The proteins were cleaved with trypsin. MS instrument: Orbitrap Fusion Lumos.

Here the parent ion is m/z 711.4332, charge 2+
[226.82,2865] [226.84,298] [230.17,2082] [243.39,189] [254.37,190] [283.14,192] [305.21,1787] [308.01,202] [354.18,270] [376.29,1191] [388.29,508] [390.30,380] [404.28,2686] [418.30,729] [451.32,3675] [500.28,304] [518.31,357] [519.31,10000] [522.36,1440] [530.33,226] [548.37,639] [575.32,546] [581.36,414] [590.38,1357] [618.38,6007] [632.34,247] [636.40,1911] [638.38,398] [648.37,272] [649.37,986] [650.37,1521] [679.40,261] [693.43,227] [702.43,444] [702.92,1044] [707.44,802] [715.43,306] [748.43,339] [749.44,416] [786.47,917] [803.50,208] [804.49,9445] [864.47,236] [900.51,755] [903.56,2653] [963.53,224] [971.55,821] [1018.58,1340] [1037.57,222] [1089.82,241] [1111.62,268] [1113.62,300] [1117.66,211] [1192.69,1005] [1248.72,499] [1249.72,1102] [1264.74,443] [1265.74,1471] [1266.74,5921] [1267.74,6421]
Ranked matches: {"(tmtpro)-VDVPANAK(tmtpro)": 0.99}
Calculated monoisotopic mass: 1420.8535 Da; Mass error: -1.2 ppm; Cleavages seen: 7 of 7; Termini: one end was not made by the enzyme; Residues the ladder does not order: none
Fragment assignments: 451.32: y1+, 522.36: y2+, 636.40: y3+, 707.44: y4+, 804.49: y5+, 903.56: y6+, 1018.58: y7+, 404.28: b1+, 519.31: b2+, 618.38: b3+, 715.43: b4+, 786.47: b5+, 900.51: b6+, 971.55: b7+, 376.29: a1+, 590.38: a3+, 702.43: prec-H2O++, 702.92: prec-NH3++, 283.14: int(PAN), 354.18: int(PANA), 305.21: cleaved tag